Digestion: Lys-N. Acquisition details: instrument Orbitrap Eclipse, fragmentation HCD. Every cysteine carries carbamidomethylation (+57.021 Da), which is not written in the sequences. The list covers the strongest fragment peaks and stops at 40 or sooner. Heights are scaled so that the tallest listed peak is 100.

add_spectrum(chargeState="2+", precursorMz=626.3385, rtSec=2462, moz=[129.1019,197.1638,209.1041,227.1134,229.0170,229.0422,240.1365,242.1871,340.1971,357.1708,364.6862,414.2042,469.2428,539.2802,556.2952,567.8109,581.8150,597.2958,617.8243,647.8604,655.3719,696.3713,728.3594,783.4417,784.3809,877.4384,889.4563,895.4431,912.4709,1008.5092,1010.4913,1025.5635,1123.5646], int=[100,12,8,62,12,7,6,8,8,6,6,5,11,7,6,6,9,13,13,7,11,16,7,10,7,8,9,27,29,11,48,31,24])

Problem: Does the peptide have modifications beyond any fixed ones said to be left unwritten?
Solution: Negative.

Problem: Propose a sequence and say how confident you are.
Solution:
1) KLDAQVQELHA | 0.99

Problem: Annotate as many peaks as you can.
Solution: 209.10 [y2-H2O] | 227.11 [y2] | 242.19 [b2] | 340.20 [y3] | 469.24 [y4] | 539.28 [b5-NH3] | 581.82 [b10²⁺] | 597.30 [y5] | 617.82 [prec-NH3²⁺] | 655.37 [b6] | 696.37 [y6] | 783.44 [b7] | 877.44 [y8-H2O] | 895.44 [b8-NH3] | 912.47 [b8] | 1010.49 [y9] | 1025.56 [b9] | 1123.56 [y10]

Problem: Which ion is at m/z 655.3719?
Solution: Assignment for m/z 655.3719: b6, i.e. the first 6 residues (KLDAQV), charge 1+.

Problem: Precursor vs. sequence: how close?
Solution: Theoretical m/z 626.3382; mass error +0.4 ppm.

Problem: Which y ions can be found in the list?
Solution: y2, y3, y4, y5, y6, y9 and y10.